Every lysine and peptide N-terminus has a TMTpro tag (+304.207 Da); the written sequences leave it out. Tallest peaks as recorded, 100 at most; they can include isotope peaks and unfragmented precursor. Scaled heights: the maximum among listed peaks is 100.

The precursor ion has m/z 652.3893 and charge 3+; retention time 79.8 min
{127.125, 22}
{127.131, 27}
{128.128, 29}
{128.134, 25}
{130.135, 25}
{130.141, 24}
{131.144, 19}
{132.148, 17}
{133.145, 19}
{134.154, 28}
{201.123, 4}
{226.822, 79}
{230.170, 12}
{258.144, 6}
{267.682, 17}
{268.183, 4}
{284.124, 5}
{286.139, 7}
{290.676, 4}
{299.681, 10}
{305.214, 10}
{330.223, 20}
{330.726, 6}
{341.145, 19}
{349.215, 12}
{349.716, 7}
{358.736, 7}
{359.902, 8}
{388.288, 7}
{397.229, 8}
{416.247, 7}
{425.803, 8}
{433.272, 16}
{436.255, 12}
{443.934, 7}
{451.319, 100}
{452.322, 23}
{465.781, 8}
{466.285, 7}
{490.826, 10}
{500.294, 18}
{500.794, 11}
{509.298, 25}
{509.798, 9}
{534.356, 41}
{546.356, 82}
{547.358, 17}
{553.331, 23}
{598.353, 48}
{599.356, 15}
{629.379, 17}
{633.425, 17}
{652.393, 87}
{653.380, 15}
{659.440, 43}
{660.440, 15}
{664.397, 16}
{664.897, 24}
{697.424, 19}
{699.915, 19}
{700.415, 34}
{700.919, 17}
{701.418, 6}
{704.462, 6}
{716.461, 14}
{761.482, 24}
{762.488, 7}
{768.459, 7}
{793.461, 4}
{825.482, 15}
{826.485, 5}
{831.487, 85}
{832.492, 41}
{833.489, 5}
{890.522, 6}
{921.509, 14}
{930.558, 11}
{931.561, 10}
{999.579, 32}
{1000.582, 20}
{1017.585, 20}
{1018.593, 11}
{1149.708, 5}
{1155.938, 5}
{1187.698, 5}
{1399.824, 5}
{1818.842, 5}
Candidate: GALLGDVSLGAVM[+15.9949]K
Probability correct: 99%
Mods: oxidation on M13; Formula: C74[13C]14H153N17[15N]4O25S; Precursor error: +2.2 ppm; Backbone bonds with an ion: 12 of 13; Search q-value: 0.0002; Source protein: Acetyl-CoA acyltransferase (Bd2070, Q6MLE2); Organism: Bdellovibrio bacteriovorus; Observed mass: 1954.146 Da; Order not fixed by the main ion series: G1-A2
What each peak is: reporter (127.13), reporter (127.13), reporter (128.13), reporter (128.13), reporter (130.14), reporter (130.14), reporter (131.14), reporter (132.15), reporter (133.15), reporter (134.15), int SL (201.12), int SLG (258.14), y2-CH4SO(2+) (267.68), y2-CH4SO(2+) iso1 (268.18), int LGD (286.14), y2(2+) (299.68), intact tag (305.21), y3(2+) (349.22), y3(2+) iso1 (349.72), b2 (433.27), y1 (451.32), y1 iso1 (452.32), y2-CH4SO (534.36), b3 (546.36), b3 iso1 (547.36), y2 (598.35), y2 iso1 (599.36), y3-CH4SO (633.43), b4 (659.44), b4 iso1 (660.44), y3 (697.42), y4-CH4SO (704.46), b5 (716.46), y5-CH4SO (761.48), y5-CH4SO iso1 (762.49), y4 (768.46), y5 (825.48), y5 iso1 (826.49), b6 (831.49), b6 iso1 (832.49), b6 iso2 (833.49), b7 (930.56), b7 iso1 (931.56), b8-H2O (999.58), b8-H2O iso1 (1000.58), b8 (1017.59), b8 iso1 (1018.59), b10 (1187.70)

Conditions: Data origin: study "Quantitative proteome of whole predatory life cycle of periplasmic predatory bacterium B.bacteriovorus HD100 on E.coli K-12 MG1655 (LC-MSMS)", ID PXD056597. The sample derives from Bdellovibrio bacteriovorus HD100. The sample: strain: HD100 and K-12 MG1655; material: cell pellet; genotype: wild type; medium: Ca/HEPES buffer. Protease: trypsin. Source instrument: Orbitrap Fusion Lumos.